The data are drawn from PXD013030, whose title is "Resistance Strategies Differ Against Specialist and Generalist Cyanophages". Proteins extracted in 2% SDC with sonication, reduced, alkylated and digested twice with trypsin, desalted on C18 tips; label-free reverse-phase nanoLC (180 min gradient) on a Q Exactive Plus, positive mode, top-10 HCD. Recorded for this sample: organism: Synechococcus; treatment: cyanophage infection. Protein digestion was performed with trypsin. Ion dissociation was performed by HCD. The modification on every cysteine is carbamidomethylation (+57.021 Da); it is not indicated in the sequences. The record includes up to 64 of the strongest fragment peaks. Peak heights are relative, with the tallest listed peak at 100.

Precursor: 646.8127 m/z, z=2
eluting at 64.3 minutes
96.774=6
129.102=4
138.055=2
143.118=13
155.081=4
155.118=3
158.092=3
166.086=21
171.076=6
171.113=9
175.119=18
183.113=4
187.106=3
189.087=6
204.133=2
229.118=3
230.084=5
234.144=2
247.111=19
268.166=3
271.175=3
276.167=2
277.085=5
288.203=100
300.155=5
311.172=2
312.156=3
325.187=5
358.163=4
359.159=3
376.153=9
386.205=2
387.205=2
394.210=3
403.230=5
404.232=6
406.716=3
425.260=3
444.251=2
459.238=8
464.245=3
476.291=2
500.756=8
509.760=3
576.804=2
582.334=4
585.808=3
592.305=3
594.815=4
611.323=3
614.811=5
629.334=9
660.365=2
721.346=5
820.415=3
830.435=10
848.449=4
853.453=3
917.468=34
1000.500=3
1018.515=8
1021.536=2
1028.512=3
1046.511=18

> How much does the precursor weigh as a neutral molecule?
With 1.00728 as the proton mass, (m/z − 1.00728) × 2 = 1291.611 Da.

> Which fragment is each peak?
y1 at 175.119 | y4 at 464.245 | y5 at 592.305 | y6 at 721.346 | y7 at 820.415 | y8 at 917.468 | y8^2+ at 459.238 | y9 at 1046.511 | b2 at 247.111 | b3 at 376.153 | y1-17 at 158.092 | b2-64 at 183.113 | b3-64 at 312.156 | parent-64^2+ at 614.811

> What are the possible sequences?
- VM[+15.9949]EPVEQTTSR: 99%

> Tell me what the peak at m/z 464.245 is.
Assignment for m/z 464.245: y4, i.e. the last 4 residues (TTSR), charge 1+.

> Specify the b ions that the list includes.
b2 and b3.

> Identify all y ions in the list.
y1, y4, y5, y6, y7, y8 and y9.

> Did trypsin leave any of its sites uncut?
Missed cleavages: none.